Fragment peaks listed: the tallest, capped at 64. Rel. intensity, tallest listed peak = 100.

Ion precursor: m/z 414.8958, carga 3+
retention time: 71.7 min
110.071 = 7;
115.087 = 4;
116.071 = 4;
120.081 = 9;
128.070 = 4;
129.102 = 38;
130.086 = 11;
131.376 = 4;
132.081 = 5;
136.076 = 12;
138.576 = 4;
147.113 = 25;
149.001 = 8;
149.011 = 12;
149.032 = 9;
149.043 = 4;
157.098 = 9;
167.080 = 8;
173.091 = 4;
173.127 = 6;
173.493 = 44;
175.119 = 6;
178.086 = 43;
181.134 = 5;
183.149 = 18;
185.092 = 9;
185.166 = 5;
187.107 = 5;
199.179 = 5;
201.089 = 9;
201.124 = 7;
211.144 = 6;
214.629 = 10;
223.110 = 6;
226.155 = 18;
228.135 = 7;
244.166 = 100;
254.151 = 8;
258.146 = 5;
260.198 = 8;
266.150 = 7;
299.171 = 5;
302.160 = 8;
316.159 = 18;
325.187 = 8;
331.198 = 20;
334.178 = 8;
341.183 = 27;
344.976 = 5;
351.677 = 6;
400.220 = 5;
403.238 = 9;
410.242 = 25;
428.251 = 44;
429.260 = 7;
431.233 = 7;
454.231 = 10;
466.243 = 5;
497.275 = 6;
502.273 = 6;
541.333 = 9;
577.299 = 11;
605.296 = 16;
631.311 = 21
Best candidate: FK[+58.0055]AEAPLPSPK - moderate, 70%
Peak identities:
120.081  immonium F
129.102  y1-H2O
130.086  y1-NH3
147.113  y1
157.098  y3-H2O++
214.629  y4++
226.155  y2-H2O
244.166  y2
331.198  y3
334.178  b2
351.677  b6++
410.242  y4-H2O
428.251  y4
541.333  y5
577.299  a5
605.296  b5

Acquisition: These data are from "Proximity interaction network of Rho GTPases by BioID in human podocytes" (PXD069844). Organism: Homo sapiens. Experimental condition: material: immortalized podocytes, streptavidin pulldown. Enzymatic digestion was performed using trypsin. Mass spectrometer used: Orbitrap Fusion.